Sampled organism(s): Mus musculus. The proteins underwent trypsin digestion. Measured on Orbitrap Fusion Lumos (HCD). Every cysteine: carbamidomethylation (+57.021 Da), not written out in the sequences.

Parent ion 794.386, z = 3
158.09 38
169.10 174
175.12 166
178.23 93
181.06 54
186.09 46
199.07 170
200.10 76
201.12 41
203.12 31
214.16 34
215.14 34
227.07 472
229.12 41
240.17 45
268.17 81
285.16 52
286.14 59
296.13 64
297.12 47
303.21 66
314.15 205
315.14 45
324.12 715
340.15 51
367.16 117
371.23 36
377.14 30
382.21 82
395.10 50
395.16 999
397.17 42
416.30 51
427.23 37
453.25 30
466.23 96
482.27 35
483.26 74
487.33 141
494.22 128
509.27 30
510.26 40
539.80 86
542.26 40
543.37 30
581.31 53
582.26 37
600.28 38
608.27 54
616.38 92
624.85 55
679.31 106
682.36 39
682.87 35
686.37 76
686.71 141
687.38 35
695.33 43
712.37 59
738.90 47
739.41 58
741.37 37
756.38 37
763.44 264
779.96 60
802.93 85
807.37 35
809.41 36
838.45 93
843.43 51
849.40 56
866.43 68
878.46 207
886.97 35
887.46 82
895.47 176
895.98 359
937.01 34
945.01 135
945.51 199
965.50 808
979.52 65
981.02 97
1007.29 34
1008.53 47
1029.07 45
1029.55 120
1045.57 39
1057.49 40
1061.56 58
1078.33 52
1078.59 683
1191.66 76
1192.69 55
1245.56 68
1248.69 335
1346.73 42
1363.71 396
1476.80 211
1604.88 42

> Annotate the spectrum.
m/z 175.12: y1 +R
m/z 303.21: y2 +K
m/z 416.30: y3 +L
m/z 487.33: y4 +A
m/z 616.38: y5 +E
m/z 763.44: y6 +F
m/z 878.46: y7 +D
m/z 965.50: y8 +S
m/z 483.26: y8++
m/z 1078.59: y9 +I
m/z 539.80: y9++
m/z 1191.66: y10 +I
m/z 1248.69: y11 +G
m/z 624.85: y11++
m/z 1363.71: y12 +D
m/z 682.36: y12++
m/z 1476.80: y13 +L
m/z 738.90: y13++
m/z 1604.88: y14 +Q
m/z 802.93: y14++
m/z 838.45: y15++ +A
m/z 895.47: y16++ +N
m/z 945.01: y17++ +V
m/z 1029.07: y19++ +PA
m/z 686.37: y19+++
m/z 158.09: y1-NH3
m/z 1061.56: y9-NH3
m/z 886.97: y16-NH3++
m/z 227.07: b2-H3PO4
m/z 324.12: b3-H3PO4
m/z 395.16: b4-H3PO4
m/z 494.22: b5-H3PO4
m/z 608.27: b6-H3PO4
m/z 679.31: b7-H3PO4
m/z 807.37: b8-H3PO4
m/z 169.10: internal PA
m/z 186.09: internal NA
m/z 200.10: internal AQ
m/z 201.12: internal IS
m/z 229.12: internal LD
m/z 268.17: internal PAV
m/z 285.16: internal AVN
m/z 314.15: internal NAQ
m/z 371.23: internal GIIS
m/z 427.23: internal NAQL
m/z 581.31: internal PAVNAQ
m/z 686.71: y19+++ isotope
m/z 739.41: y13++ isotope
m/z 895.98: y16++ isotope
m/z 945.51: y17++ isotope

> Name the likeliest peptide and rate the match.
* (+42.01)-S(+79.97)DPAVNAQLDGIISDFEALKR (99%)